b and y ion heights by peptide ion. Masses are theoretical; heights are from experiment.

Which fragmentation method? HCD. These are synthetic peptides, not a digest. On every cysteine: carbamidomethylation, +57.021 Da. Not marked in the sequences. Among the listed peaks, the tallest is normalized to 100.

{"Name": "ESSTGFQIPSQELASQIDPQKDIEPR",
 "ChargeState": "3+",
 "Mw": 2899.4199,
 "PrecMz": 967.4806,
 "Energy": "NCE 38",
 "mass_to_charge": [175.119, 217.082, 272.172, 315.166, 401.214, 462.183, 491.769, 514.298, 549.283, 629.325, 748.889, 757.420, 885.479, 977.497, 982.532, 1026.024, 1097.559, 1210.643, 1338.701, 1404.664, 1425.733, 1496.770, 1609.854, 1738.897],
 "y": [10, 3, 59, 1, 6, 2, 6, 25, 1, 13, 1, 8, 2, 2, 100, 6, 13, 8, 5, 2, 14, 11, 4, 2],
 "annotation": ["y1", "b2", "y2", "y5^2+", "y3", "b5", "y8^2+", "y4", "y9^2+", "y5", "y13^2+", "y6", "y7", "y17^2+", "y8", "y18^2+", "y9", "y10", "y11", "b13", "y12", "y13", "y14", "y15"]}

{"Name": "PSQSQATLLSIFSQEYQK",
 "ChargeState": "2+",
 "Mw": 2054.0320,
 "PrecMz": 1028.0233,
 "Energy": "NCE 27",
 "mass_to_charge": [275.171, 313.151, 438.235, 528.241, 567.277, 782.368, 813.410, 926.494, 929.436, 1042.520, 1129.552, 1242.636, 1355.721, 1456.768, 1527.805, 1742.896],
 "y": [14, 16, 15, 38, 18, 49, 25, 41, 57, 26, 100, 66, 36, 39, 39, 17],
 "annotation": ["y2", "b3", "y3", "b5", "y4", "y6", "b8", "b9", "y7", "y8", "y9", "y10", "y11", "y12", "y13", "y15"]}

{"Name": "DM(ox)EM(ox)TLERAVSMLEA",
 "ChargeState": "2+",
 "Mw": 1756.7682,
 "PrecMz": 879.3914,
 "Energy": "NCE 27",
 "mass_to_charge": [219.098, 263.070, 332.182, 392.112, 539.148, 550.254, 555.234, 604.768, 648.284, 713.804, 770.346, 1109.460, 1208.529, 1295.561, 1426.601],
 "y": [26, 22, 42, 15, 14, 14, 49, 29, 100, 36, 26, 19, 72, 30, 23],
 "annotation": ["y2", "b2", "y3", "b3", "b4", "y5", "b9^2+", "b10^2+", "b11^2+", "b12^2+", "b13^2+", "b9", "b10", "b11", "b12"]}

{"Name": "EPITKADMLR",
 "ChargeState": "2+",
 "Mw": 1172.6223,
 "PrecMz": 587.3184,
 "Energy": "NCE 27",
 "mass_to_charge": [175.119, 227.103, 288.203, 340.187, 367.205, 417.729, 419.243, 441.234, 474.271, 522.797, 534.270, 605.308, 733.403, 755.393, 834.450, 947.534],
 "y": [23, 8, 5, 4, 11, 36, 39, 5, 26, 84, 27, 100, 52, 3, 80, 25],
 "annotation": ["y1", "b2", "y2", "b3", "y6^2+", "y7^2+", "y3", "b4", "y8^2+", "y9^2+", "y4", "y5", "y6", "b7", "y7", "y8"]}